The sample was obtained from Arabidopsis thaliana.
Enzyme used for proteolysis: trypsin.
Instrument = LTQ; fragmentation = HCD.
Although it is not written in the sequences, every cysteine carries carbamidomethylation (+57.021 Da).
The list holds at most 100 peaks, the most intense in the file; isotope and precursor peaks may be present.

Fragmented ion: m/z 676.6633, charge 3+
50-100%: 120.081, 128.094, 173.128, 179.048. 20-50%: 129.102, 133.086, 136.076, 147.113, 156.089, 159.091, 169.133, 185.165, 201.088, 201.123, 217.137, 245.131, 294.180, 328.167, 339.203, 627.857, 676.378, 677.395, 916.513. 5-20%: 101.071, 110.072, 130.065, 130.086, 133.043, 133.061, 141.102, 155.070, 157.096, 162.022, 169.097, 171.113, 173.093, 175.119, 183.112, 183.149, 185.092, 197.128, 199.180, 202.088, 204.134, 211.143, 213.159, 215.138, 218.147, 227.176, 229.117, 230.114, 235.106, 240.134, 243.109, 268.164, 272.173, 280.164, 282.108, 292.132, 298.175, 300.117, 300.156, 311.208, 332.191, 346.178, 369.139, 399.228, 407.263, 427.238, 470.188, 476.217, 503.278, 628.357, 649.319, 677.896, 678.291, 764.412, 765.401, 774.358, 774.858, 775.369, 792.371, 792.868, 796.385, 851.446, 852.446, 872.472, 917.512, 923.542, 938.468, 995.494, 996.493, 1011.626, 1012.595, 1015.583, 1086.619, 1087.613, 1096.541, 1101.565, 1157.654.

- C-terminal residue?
  K, that is, lysine.

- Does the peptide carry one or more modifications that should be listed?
  None to report.

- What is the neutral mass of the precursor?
  M = (m/z − 1.00728) × 3 = 2026.968 Da.

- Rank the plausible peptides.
  LMTVPSDSTTGSSGNWLFK
Assignment confidence: firm
Also possible: none

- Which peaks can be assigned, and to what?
  imm. F 120.081, y(1)-H2O 129.102, y(1)-NH3 130.086, y(1) 147.113, imm. W 159.091, y(3)²⁺ 204.134, a(2) 217.137, b(2) 245.131, internal TVP-H2O 280.164, internal PSD-H2O 282.108, y(2) 294.180, internal TVP 298.175, internal PSD 300.117, b(3)-H2O 328.167, b(3) 346.178, y(3) 407.263, b(4)-H2O 427.238, y(6) 764.412, y(15)²⁺ 792.371, y(15)²⁺ iso1 792.868, y(7) 851.446, y(7) iso1 852.446, y(8) 938.468, y(9) 995.494, y(9) iso1 996.493, y(10) 1096.541
Probable co-eluting peptide: VPAAVDAALQSIAK, 2+, precursor 677.39. Ions: b(2) 197.128, y(2) 218.147, b(3) 268.164, b(4) 339.203, y(9) 916.513, y(10) 1015.583, y(11) 1086.619, y(12) 1157.654